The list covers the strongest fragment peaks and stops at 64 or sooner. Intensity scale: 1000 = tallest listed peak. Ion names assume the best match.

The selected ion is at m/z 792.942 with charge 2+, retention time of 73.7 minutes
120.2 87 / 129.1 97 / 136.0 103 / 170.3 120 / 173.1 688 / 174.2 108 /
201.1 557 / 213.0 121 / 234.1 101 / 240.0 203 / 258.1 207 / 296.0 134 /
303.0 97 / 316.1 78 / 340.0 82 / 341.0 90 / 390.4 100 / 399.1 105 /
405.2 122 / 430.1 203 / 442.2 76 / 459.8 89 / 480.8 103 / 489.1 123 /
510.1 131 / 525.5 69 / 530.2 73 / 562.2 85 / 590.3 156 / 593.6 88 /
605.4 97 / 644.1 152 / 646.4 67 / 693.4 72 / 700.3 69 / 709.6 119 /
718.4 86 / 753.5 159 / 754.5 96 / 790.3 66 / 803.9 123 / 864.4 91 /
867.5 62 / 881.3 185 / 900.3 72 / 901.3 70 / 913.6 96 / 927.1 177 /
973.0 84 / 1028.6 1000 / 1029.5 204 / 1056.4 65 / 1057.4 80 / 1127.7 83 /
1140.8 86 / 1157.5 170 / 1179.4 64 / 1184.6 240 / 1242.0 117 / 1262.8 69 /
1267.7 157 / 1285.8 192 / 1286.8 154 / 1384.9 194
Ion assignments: Imm-F 120.2, y1-H2O 129.1, Imm-Y 136.0, a2 173.1, b2 201.1, y2 303.0, y3 390.4, a5 430.1, y4 489.1, y5 590.3, y12++ 693.4, y6-H2O 700.3, y6 718.4, y7-NH3 864.4, b8 867.5, y7 881.3, y8 1028.6, y8 M+1 1029.5, y9 1127.7, y10 1184.6, y11-H2O 1267.7, y11 1285.8, y11 M+1 1286.8, y12 1384.9
Peptide matches:
#1 SLVTGVFYQTVSRK 99%
Formula: C72H117N19O21
Calculated mass: 1583.8671 Da
Explained intensity: 54%
Backbone bonds with an ion: 11 of 13
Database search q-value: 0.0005
Protein: Collagen alpha-1(VI) chain (col6a1, A0AB32U3A8)
Protein positions: 1025-1038
Taxon: Danio rerio
Measured neutral mass: 1583.869 Da

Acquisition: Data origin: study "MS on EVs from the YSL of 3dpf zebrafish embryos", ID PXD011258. The biological material was derived from Danio rerio. The proteins were cleaved with trypsin. Instrument = LTQ Orbitrap; fragmentation = HCD. Low-resolution MS/MS; allow 0.5 m/z on fragment masses.